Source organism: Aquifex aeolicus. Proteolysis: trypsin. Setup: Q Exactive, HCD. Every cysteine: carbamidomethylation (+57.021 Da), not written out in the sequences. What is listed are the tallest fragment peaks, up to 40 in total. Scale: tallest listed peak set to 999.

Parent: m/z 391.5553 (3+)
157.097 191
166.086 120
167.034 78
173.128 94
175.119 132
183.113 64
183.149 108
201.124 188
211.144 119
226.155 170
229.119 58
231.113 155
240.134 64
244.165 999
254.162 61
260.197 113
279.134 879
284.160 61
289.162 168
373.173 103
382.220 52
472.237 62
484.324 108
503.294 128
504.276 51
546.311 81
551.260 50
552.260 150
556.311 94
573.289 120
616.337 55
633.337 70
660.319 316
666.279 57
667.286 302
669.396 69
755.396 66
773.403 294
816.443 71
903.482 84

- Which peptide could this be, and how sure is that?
  GVISTVEKDPK
ID confidence: very strong, 99%

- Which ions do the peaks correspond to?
  157.10 [b2+], 226.16 [y2-H2O+], 244.17 [y2+], 373.17 [int(EKD)], 472.24 [int(VEKD)], 616.34 [y5+], 816.44 [y7+], 903.48 [y8+]

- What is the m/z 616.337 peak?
  Ion: y5+. m/z: 616.337. Corresponds to the last 5 residues (EKDPK), charge 1+.

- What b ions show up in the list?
  b2.

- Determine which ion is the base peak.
  At m/z 244.165 the ion is y2+, which denotes the last 2 residues (PK), charge 1+.

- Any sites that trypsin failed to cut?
  Missed sites: 1, after K8.